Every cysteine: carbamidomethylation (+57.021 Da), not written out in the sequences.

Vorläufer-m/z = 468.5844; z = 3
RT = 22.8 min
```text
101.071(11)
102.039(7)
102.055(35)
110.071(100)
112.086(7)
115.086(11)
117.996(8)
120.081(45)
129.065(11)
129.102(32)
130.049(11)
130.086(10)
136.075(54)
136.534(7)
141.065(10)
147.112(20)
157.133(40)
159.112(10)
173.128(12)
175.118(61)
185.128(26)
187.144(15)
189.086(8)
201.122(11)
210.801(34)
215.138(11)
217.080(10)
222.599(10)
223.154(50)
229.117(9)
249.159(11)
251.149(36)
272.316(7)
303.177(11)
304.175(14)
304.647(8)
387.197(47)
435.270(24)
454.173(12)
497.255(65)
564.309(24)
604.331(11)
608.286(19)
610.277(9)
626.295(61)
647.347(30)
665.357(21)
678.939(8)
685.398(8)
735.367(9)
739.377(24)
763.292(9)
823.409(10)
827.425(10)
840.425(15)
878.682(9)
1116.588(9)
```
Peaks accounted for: 175.118: y1; 303.177: y2; 497.255: y4; 626.295: y5; 739.377: y6; 840.425: y7; 251.149: b2; 435.270: b4; 564.309: b5; 665.357: b6; 608.286: y5-H2O; 304.647: y5-H2O^2; 304.175: b3-H2O; 647.347: b6-H2O; 223.154: a2; 157.133: internal-IA-CO; 185.128: internal-IA; 187.144: internal-TL-CO; 215.138: internal-TL; 101.071: immonium Q; 102.055: immonium E; 110.071: immonium H; 112.086: immonium R-NH3
Proposed peptide: HIALETLEGHQR
Est. probability: 99%
Other candidates: n/a
Theoretical neutral mass: 1402.7317 Da
Precursor error: -0.2 ppm
Intensity explained: 59%
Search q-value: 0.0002
Source protein: Flotillin-1-like (LOC116308665, A0A6P8JF55)
Precursor neutral mass: 1402.731 Da

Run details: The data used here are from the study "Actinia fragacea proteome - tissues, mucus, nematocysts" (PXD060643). In terms of species, the sample is from Actinia fragacea. Sample conditions: extract: SDT buffer protein extract, trypsin digest. Digested with trypsin. Spectra were acquired on Q Exactive HF.